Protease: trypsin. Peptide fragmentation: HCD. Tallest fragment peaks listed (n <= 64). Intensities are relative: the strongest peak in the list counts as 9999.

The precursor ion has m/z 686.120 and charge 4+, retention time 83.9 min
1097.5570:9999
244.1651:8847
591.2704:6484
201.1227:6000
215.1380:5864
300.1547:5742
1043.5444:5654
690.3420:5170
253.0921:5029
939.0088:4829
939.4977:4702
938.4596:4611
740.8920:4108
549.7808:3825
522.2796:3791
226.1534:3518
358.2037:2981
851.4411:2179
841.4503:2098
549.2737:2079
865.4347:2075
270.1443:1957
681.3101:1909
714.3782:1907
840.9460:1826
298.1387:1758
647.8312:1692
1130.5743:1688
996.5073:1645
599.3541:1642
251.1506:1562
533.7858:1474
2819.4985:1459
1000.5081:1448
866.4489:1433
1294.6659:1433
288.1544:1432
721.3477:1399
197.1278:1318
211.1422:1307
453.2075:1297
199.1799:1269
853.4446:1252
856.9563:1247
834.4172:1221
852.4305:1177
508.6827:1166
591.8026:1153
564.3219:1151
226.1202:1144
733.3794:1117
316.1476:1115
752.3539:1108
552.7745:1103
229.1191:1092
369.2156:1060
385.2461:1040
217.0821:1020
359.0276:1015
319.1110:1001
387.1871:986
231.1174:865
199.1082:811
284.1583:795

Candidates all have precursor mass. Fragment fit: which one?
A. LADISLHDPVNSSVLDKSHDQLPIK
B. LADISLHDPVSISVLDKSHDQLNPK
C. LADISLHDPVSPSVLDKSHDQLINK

B
Matched b and y ion counts: 5 for A, 15 for B and 6 for C.

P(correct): 99%
Fragment assignments:
244.1651  y2
300.1547  b3
1043.5444  b10-H2O
939.0088  y17++
938.4596  y8
740.8920  y13++
522.2796  b10-H2O++
226.1534  y2-H2O
358.2037  y3
851.4411  y7
841.4503  y15++ 13C
865.4347  b8
270.1443  int(SIS-H2O)
714.3782  y6
840.9460  y15++
298.1387  int(DIS-H2O)
647.8312  y11++
1130.5743  b11-H2O
996.5073  y18++
599.3541  y5
533.7858  y9++
1294.6659  y11
288.1544  int(SIS)
453.2075  int(SLHD)
834.4172  y7-NH3
316.1476  int(DIS)
387.1871  int(ADIS)
284.1583  int(PVS)